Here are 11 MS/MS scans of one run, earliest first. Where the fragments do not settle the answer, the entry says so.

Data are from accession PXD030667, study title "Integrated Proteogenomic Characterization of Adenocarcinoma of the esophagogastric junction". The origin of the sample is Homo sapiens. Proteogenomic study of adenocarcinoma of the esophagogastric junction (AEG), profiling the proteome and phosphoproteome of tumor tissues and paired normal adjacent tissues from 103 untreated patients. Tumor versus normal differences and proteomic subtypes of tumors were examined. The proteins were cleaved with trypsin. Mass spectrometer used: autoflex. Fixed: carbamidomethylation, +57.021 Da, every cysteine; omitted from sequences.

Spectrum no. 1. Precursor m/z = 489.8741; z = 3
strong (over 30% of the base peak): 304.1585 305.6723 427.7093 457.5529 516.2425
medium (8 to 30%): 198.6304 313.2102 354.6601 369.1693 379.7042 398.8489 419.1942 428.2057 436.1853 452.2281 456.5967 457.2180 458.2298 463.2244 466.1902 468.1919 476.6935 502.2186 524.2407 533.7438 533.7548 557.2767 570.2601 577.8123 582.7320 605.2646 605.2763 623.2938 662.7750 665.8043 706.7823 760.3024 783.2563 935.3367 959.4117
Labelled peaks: 304.1585 = y(2); 305.6723 = b(5)-H3PO4(2+); 313.2102 = b(2); 354.6601 = b(5)(2+); 427.7093 = b(7)-H3PO4(2+); 457.2180 = p-H3PO4(3+); 457.5529 = p-H3PO4(3+) 13C; 476.6935 = b(7)(2+); 516.2425 = y(4); 533.7438 = b(9)-H3PO4(2+); 582.7320 = b(9)(2+); 760.3024 = y(6)
Putative IDs: {"RRT(+79.97)VDEDPDER": 0.99}
From protein: Cyclic AMP-dependent transcription factor ATF-7 (ATF7, P17544)
Neutral mass: 1466.600 Da
Residues the ladder does not order: T3-D5, E6-D7, P8-D9, E10-R11

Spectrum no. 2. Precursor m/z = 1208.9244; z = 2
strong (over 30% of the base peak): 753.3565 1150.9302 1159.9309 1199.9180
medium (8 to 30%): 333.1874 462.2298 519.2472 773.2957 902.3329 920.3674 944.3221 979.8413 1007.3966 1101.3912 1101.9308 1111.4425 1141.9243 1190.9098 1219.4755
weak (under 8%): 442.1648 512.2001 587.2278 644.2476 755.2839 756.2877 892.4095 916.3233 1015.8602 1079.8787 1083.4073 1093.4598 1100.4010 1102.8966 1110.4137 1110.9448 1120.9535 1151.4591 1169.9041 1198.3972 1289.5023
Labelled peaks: 333.1874 = y(3); 462.2298 = y(4); 512.2001 = b(5)-H2O; 519.2472 = y(5); 587.2278 = b(6); 644.2476 = b(7); 753.3565 = y(7); 755.2839 = b(8)-H2O; 773.2957 = b(8); 902.3329 = b(9); 920.3674 = y(8); 944.3221 = y(17)(2+); 979.8413 = y(18)(2+); 1007.3966 = y(9); 1079.8787 = y(20)(2+); 1100.4010 = b(11)-H3PO4; 1159.9309 = p-H3PO4(2+); 1198.3972 = b(11); 1199.9180 = p-H2O(2+); 1219.4755 = y(11)
Putative IDs: {"EEEAAGGEEES(+79.97)PDSS(+79.97)PHGEASR": 0.95}
From protein: Chloride intracellular channel protein 6 (CLIC6, Q96NY7)
Neutral mass: 2415.834 Da
Residues the ladder does not order: E3-A4, E10-S11, P12-D13, P16-H17, A20-R22

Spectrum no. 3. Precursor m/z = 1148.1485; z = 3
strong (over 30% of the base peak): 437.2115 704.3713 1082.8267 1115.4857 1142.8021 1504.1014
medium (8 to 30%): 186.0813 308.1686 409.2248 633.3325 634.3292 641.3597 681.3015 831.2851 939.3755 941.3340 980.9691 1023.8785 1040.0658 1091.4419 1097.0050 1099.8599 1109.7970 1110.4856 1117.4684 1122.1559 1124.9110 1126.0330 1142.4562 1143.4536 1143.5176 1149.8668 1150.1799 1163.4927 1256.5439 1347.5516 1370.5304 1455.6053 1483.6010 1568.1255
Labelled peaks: 308.1686 = b(3); 437.2115 = b(4); 633.3325 = b(6); 704.3713 = b(7); 831.2851 = y(7); 1091.4419 = y(29)(3+); 1115.4857 = p-H3PO4(3+); 1142.4562 = p-NH3(3+); 1568.1255 = y(28)(2+)
Putative IDs: {"VAHEPVAPPEDKESESEAKVDGET(+79.97)ASDS(+79.97)ESR": 0.10, "VAHEPVAPPEDKESESEAKVDGET(+79.97)ASDSES(+79.97)R": 0.05, "VAHEPVAPPEDKES(+79.97)ESEAKVDGETASDS(+79.97)ESR": 0.05, "VAHEPVAPPEDKESES(+79.97)EAKVDGETASDS(+79.97)ESR": 0.05, "something else": 0.75}
Too few site-determining ions to place the modification firmly.
Neutral mass: 3441.424 Da

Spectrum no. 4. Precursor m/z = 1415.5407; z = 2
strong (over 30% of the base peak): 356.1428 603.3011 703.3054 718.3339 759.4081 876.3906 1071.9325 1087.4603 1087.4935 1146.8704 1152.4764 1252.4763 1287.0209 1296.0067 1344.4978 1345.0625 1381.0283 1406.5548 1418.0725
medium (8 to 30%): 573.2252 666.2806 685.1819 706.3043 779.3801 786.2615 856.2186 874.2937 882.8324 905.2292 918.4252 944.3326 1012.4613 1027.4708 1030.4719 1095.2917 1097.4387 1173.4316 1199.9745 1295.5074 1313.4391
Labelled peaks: 603.3011 = y(5); 718.3339 = y(6); 876.3906 = y(8); 944.3326 = b(10)-H2O; 1012.4613 = y(10)-H2O; 1030.4719 = y(10); 1087.4935 = y(11); 1252.4763 = y(24)(2+); 1295.5074 = y(26)-H3PO4(2+); 1296.0067 = y(25)(2+); 1344.4978 = y(26)(2+); 1406.5548 = p-H2O(2+)
Putative IDs: {"AAPSSEGDSCDGVEAT(+79.97)EGPGSADTEEPK": 0.25, "AAPSS(+79.97)EGDSCDGVEATEGPGSADTEEPK": 0.25, "AAPSSEGDS(+79.97)CDGVEATEGPGSADTEEPK": 0.20, "AAPS(+79.97)SEGDSCDGVEATEGPGSADTEEPK": 0.15}
Too few site-determining ions to place the modification firmly.
From protein: Homeobox protein cut-like 1 (CUX1, P39880)
Neutral mass: 2829.067 Da

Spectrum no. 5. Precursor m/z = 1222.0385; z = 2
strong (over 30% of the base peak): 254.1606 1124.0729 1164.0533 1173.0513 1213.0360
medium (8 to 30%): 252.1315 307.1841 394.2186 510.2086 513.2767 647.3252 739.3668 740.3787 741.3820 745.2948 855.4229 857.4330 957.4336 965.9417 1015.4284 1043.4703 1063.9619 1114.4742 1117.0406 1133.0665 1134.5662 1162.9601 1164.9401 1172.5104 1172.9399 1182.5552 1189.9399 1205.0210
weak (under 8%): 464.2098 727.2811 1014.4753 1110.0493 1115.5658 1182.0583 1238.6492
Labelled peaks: 254.1606 = b(2); 307.1841 = b(3)-H2O; 394.2186 = b(4)-H3PO4; 740.3787 = y(7)-H2O; 745.2948 = b(7)-H3PO4; 855.4229 = y(8); 1173.0513 = p-H3PO4(2+); 1213.0360 = p-H2O(2+)
Putative IDs: {"RPAS(+79.97)PSS(+79.97)PEHLPATPAESPAQR": 0.25, "RPAS(+79.97)PSSPEHLPAT(+79.97)PAESPAQR": 0.15, "RPAS(+79.97)PS(+79.97)SPEHLPATPAESPAQR": 0.10, "DNRLVTFWT(+79.97)SCLEKMHASAP": 0.05, "something else": 0.45}
Neutral mass: 2442.062 Da

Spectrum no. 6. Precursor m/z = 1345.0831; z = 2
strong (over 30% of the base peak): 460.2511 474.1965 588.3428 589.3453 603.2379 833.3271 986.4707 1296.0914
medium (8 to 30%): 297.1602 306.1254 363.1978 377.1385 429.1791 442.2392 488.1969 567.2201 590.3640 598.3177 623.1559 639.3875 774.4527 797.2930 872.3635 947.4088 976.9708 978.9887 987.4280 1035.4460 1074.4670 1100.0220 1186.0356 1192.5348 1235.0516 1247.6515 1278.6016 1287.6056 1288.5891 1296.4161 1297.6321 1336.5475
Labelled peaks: 363.1978 = y(3); 377.1385 = b(4)-H2O; 442.2392 = y(4)-H2O; 460.2511 = y(4); 474.1965 = b(5)-H2O; 588.3428 = y(5); 603.2379 = b(6)-H2O; 774.4527 = y(7); 833.3271 = b(8); 872.3635 = y(16)(2+); 1074.4670 = b(10); 1186.0356 = y(23)-H3PO4(2+); 1235.0516 = y(23)(2+); 1296.0914 = p-H3PO4(2+); 1336.5475 = p-NH3(2+)
Putative IDs: {"GYSSPEPDIQDSSGS(+79.97)EAQSVKPSTR": 0.40, "GYSSPEPDIQDS(+79.97)SGSEAQSVKPSTR": 0.25, "GYSSPEPDIQDSSGSEAQS(+79.97)VKPSTR": 0.10, "GYSSPEPDIQDSS(+79.97)GSEAQSVKPSTR": 0.10}
Too few site-determining ions to place the modification firmly.
From protein: Oxysterol-binding protein-related protein 8 (OSBPL8, Q9BZF1)
Neutral mass: 2688.152 Da

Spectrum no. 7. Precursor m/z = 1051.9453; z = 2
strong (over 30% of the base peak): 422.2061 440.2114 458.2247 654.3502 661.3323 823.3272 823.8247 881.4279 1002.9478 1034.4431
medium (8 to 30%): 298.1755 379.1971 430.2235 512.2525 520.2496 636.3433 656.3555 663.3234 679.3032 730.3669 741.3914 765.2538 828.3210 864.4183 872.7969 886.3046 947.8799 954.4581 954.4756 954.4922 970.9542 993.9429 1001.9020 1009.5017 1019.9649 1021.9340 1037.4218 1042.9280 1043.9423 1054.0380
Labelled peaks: 298.1755 = int(TPV); 440.2114 = b(5)-H2O; 458.2247 = b(5); 636.3433 = b(7)-H2O; 654.3502 = b(7); 661.3323 = y(5); 730.3669 = y(6)-H3PO4; 741.3914 = b(8); 823.3272 = y(14)(2+); 823.8247 = y(14)(2+) 13C; 828.3210 = y(6); 881.4279 = b(10)-H3PO4; 1002.9478 = p-H3PO4(2+); 1042.9280 = p-H2O(2+)
Putative IDs: {"TPASTPVSGT(+79.97)PQAS(+79.97)PM(+15.99)IER": 0.50, "TPASTPVS(+79.97)GTPQAS(+79.97)PM(+15.99)IER": 0.30, "something else": 0.20}
Too few site-determining ions to place the modification firmly.
From protein: BAR/IMD domain-containing adapter protein 2-like 1 (BAIAP2L1, Q9UHR4)
Neutral mass: 2101.876 Da

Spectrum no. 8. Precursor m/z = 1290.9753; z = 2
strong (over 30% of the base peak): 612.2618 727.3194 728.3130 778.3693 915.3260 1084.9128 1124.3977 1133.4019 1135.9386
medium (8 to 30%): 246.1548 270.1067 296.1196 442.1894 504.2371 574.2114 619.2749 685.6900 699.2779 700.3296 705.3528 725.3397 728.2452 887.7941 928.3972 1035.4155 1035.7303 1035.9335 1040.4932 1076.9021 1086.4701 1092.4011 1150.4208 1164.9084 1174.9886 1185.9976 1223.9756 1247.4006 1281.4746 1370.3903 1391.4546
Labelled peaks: 246.1548 = y(2); 270.1067 = int(PGD); 504.2371 = y(4); 619.2749 = y(5); 727.3194 = b(8); 1040.4932 = b(11); 1124.3977 = y(21)-H2O(2+); 1133.4019 = y(21)(2+)
Putative IDs: {"DVTPGDAAAELAT(+79.97)DGDS(+79.97)DTDEEAR": 0.55, "DVTPGDAAAELATDGDS(+79.97)DT(+79.97)DEEAR": 0.20, "DVTPGDAAAELAT(+79.97)DGDSDT(+79.97)DEEAR": 0.15, "something else": 0.10}
Too few site-determining ions to place the modification firmly.
From protein: EF-hand and coiled-coil domain-containing protein 1 (EFCC1, Q9HA90)
Neutral mass: 2579.936 Da

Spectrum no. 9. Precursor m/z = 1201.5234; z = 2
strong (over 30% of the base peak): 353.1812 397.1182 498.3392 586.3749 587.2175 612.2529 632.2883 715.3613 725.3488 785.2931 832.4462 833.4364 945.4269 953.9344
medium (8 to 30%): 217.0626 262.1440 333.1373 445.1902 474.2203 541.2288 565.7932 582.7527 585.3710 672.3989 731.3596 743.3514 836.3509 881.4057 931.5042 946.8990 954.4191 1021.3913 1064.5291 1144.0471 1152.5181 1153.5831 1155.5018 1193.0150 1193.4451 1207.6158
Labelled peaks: 397.1182 = b(3); 498.3392 = y(4); 585.3710 = y(5); 672.3989 = y(6); 832.4462 = y(7); 931.5042 = y(8); 945.4269 = y(17)-NH3(2+); 953.9344 = y(17)(2+); 1152.5181 = p-H3PO4(2+); 1193.0150 = p-NH3(2+)
Putative IDs: {"QTS(+79.97)VPDQMDNTSSVCSSPLIR": 0.45, "QTSVPDQMDNTSS(+79.97)VCSSPLIR": 0.20, "QTSVPDQMDNTS(+79.97)SVCSSPLIR": 0.10, "QT(+79.97)SVPDQMDNTSSVCSSPLIR": 0.10, "something else": 0.15}
Too few site-determining ions to place the modification firmly.
From protein: Sorting nexin-16 (SNX16, P57768)
Neutral mass: 2401.032 Da

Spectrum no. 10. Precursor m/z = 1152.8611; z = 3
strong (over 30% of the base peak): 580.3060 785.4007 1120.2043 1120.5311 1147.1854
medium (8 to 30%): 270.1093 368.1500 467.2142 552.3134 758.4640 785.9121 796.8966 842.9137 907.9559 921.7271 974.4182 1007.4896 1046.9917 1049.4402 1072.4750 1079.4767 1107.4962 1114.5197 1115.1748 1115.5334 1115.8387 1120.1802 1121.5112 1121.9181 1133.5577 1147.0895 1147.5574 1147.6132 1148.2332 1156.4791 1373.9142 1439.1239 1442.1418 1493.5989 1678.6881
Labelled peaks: 368.1500 = b(3); 467.2142 = b(4); 552.3134 = a(5); 580.3060 = b(5); 758.4640 = y(8); 785.4007 = y(17)(2+); 842.9137 = y(18)(2+); 974.4182 = b(19)-H3PO4(2+); 1046.9917 = y(22)(2+); 1120.2043 = p-H3PO4(3+); 1120.5311 = p-H3PO4(3+) 13C; 1147.1854 = p-NH3(3+); 1439.1239 = y(29)(2+)
Putative IDs: {"HTEVLPAEEENDS(+79.97)LGADGTHGAGAMESAAGVLIK": 0.60, "something else": 0.40}
Neutral mass: 3455.561 Da

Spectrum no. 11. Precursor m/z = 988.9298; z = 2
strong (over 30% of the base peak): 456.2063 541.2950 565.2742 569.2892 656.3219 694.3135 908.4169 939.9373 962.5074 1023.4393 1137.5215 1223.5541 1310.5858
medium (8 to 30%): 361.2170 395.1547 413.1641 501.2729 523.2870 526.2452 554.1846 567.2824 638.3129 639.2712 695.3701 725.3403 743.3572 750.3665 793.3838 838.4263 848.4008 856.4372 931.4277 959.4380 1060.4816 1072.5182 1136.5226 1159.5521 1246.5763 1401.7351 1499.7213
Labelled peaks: 361.2170 = y(3); 456.2063 = b(5)-H3PO4; 501.2729 = y(5)-CH4SO; 554.1846 = b(5); 565.2742 = y(5); 569.2892 = b(6)-H3PO4; 656.3219 = b(7)-H3PO4; 694.3135 = y(6); 743.3572 = b(8)-H3PO4; 793.3838 = y(7); 856.4372 = b(9)-H3PO4; 908.4169 = y(8); 939.9373 = p-H3PO4(2+); 959.4380 = y(9)-CH4SO; 1023.4393 = y(9); 1072.5182 = y(10)-CH4SO; 1136.5226 = y(10); 1137.5215 = y(10) 13C; 1159.5521 = y(11)-CH4SO; 1223.5541 = y(11); 1310.5858 = y(12)
Putative IDs: {"AS(+79.97)LSDLSSLDDVEGM(+15.99)SVR": 0.55, "ASLS(+79.97)DLSSLDDVEGM(+15.99)SVR": 0.45}
Too few site-determining ions to place the modification firmly.
From protein: E3 ubiquitin-protein ligase RNF34 (RNF34, Q969K3)
Neutral mass: 1975.845 Da